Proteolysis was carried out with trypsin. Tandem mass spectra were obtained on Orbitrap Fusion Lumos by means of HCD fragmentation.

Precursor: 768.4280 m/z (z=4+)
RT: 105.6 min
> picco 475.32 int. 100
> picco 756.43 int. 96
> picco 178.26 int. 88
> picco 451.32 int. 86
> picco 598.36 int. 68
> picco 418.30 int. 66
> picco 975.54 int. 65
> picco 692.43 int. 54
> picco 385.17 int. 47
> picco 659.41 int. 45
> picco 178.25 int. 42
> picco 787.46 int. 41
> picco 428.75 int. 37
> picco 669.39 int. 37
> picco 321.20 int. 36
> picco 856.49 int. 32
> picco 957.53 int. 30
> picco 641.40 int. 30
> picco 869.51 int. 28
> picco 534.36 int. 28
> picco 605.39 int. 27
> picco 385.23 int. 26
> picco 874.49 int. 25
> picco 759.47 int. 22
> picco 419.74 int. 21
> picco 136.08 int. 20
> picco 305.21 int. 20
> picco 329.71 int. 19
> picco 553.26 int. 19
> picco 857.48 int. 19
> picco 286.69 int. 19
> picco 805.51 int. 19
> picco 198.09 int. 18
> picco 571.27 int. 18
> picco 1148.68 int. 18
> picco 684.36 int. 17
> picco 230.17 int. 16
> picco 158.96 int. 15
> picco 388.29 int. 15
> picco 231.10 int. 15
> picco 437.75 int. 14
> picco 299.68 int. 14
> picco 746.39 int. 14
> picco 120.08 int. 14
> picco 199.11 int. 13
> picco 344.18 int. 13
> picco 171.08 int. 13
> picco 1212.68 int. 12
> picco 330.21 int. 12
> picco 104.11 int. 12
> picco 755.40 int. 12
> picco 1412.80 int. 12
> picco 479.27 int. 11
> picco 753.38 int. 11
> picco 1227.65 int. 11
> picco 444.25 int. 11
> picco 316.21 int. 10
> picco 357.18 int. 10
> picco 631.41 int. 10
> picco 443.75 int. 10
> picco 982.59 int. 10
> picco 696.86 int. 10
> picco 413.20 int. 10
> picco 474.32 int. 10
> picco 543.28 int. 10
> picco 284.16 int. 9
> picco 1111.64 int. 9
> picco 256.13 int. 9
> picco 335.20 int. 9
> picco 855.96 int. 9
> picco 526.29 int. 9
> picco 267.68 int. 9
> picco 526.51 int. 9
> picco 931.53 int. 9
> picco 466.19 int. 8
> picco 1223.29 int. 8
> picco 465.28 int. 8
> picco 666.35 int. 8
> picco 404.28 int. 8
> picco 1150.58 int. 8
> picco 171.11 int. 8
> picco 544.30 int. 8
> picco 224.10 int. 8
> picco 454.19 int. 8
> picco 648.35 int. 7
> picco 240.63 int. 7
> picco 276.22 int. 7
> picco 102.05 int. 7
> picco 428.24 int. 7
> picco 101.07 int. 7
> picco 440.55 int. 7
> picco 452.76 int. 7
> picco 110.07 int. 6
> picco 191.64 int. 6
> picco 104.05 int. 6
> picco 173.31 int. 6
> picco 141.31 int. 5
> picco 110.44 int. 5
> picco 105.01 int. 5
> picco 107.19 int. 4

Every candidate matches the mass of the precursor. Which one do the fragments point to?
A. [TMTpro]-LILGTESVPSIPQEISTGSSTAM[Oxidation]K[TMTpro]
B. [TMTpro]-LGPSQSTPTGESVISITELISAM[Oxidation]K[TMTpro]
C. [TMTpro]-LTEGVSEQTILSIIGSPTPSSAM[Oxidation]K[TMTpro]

The answer is B. Ion matches (b and y): 7 for A, 17 for B and 7 for C.

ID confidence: confident
Interpreted peaks: 451.32 y1, 598.36 y2, 299.68 y2 2+, 669.39 y3, 335.20 y3 2+, 756.43 y4, 869.51 y5, 982.59 y6, 1111.64 y7, 1212.68 y8, 1412.80 y10, 418.30 b1, 475.32 b2, 659.41 b4, 787.46 b5, 874.49 b6, 975.54 b7, 534.36 y2-CH4SO, 267.68 y2-CH4SO 2+, 605.39 y3-CH4SO, 692.43 y4-CH4SO, 805.51 y5-CH4SO, 1148.68 y8-CH4SO, 641.40 b4-H2O, 957.53 b7-H2O, 631.41 a4, 759.47 a5, 171.11 int(TP-CO), 199.11 int(TP), 231.10 int(TE), 256.13 int(PTG), 344.18 int(ITE), 357.18 int(TPTG), 385.17 int(PTGE), 571.27 int(PTGESV), 101.07 imm. Q, 102.05 imm. E, 104.05 imm. M, 305.21 tag ion